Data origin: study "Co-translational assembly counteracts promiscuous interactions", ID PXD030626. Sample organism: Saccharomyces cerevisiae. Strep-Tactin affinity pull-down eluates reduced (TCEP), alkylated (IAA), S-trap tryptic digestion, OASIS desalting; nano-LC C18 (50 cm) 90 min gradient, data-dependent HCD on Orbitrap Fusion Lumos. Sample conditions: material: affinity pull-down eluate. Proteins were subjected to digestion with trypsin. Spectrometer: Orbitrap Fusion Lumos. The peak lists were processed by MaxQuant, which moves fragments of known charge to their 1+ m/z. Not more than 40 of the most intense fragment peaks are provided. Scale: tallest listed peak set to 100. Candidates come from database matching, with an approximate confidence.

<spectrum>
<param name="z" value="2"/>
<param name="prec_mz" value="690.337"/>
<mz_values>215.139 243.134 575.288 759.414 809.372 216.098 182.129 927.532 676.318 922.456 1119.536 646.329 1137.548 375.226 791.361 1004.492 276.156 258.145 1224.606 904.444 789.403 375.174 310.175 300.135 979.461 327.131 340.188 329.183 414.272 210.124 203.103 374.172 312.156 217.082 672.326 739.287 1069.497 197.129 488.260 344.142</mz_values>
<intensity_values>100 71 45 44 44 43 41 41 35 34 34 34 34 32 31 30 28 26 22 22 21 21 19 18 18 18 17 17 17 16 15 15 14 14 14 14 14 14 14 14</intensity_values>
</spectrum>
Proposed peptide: LESQISEW(+31.99)VEK
Probability: 0.85
Mods: dioxidation on W8; Chemical formula: C60H94N14O23; Monoisotopic mass: 1378.6616 Da; Backbone bonds with an ion: 5 of 10; From protein: Methionine--tRNA ligase, cytoplasmic (MES1, P00958); Organism: Saccharomyces cerevisiae; Precursor neutral mass: 1378.659 Da; Order not shown by the fragments: L1-E2, S3-Q4, S6-W8, E10-K11
Fragment assignments:
ion	m/z
a2	215.139
internal-SQ	216.098
internal-ES	217.082
b2	243.134
y2-H2O	258.145
y2	276.156
b3-H2O	312.156
internal-SQI	329.183
y3	375.226
y4-H2O	575.288
y6-H2O	791.361
y6	809.372
y7-H2O	904.444
y7	922.456
y9-H2O	1119.536
y9	1137.548